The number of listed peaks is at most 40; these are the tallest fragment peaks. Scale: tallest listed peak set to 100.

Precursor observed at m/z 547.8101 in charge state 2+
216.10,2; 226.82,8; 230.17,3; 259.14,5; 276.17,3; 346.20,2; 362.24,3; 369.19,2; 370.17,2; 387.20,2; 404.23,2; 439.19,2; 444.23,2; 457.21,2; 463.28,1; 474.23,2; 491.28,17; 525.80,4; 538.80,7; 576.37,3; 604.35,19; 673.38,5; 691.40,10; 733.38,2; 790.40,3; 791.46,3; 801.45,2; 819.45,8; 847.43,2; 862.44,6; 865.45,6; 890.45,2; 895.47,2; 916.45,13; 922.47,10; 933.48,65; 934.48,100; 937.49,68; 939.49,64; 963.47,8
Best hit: [+304.2071]-GEISQTR, 99%
PTMs: a TMTpro tag on the N-terminus | Theoretical neutral mass: 1093.6052 Da | Mass error: +0.4 ppm | Bonds covered: 4 of 6 | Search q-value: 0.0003 | Protein match: Uncharacterized protein (Bd0962, Q6MP98) | Residues: 128-134 | Organism: Bdellovibrio bacteriovorus | Order not shown by the fragments: I3-S4, T6-R7
Annotated peaks: 276.17: y2; 404.23: y3; 733.38: y6; 362.24: b1; 491.28: b2; 691.40: b4; 819.45: b5; 259.14: y2-NH3; 387.20: y3-NH3; 474.23: y4-NH3; 673.38: b4-H2O; 801.45: b5-H2O; 463.28: a2; 576.37: a3; 791.46: a5; 538.80: p-H2O++

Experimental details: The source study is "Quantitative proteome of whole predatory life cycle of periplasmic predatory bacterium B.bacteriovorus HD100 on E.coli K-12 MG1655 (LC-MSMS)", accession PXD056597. Taxon: Bdellovibrio bacteriovorus HD100. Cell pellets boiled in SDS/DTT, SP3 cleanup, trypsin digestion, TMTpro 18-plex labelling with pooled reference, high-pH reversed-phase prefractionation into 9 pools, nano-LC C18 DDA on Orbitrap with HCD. Recorded for this sample: strain: HD100 and K-12 MG1655; material: cell pellet; genotype: wild type; medium: Ca/HEPES buffer. Protease used: trypsin. Instrument of acquisition: Orbitrap Fusion Lumos.